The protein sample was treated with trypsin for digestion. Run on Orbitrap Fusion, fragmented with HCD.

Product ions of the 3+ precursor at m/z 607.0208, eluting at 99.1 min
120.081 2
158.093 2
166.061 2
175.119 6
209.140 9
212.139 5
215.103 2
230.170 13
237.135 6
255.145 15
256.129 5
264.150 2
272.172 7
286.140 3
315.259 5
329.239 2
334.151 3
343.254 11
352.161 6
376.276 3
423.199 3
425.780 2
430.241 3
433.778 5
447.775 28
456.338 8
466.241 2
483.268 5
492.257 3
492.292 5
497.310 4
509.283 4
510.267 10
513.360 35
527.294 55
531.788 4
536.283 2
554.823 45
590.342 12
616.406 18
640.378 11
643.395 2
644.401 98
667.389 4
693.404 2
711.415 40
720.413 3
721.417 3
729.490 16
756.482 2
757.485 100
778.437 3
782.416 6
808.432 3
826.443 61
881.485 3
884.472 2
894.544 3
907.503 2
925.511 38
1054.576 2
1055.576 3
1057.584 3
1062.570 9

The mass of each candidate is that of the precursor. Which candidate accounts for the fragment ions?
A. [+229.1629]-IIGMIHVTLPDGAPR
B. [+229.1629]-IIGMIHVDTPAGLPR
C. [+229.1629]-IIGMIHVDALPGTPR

Result: C, [+229.1629]-IIGMIHVDALPGTPR. b and y ion matches: 14 for A, 16 for B and 21 for C.

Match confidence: 99%
What each peak is: b5+ = 757.485; b4+ = 644.401; y8+ = 826.443; y5+ = 527.294; b8++ = 554.823; y7+ = 711.415; y9+ = 925.511; b3+ = 513.360; b6++ = 447.775; a4+ = 616.406; a5+ = 729.490; y2-NH3+ = 255.145; whole tag = 230.170; b9++ = 590.342; b1+ = 343.254; y6+ = 640.378; y5-NH3+ = 510.267; y10+ = 1062.570; internal HV-CO = 209.140; b2+ = 456.338; y2+ = 272.172; y1+ = 175.119; internal HVD = 352.161; internal HV = 237.135; internal PGT = 256.129; a1+ = 315.259; b7++ = 497.310; y10++ = 531.788; y5-H2O+ = 509.283; internal VDA = 286.140; y8-H2O+ = 808.432; y4+ = 430.241; b6+ = 894.544; internal HVDA = 423.199; y7-H2O+ = 693.404; internal VD = 215.103; y9-H2O+ = 907.503; y1-NH3+ = 158.093; y5++ = 264.150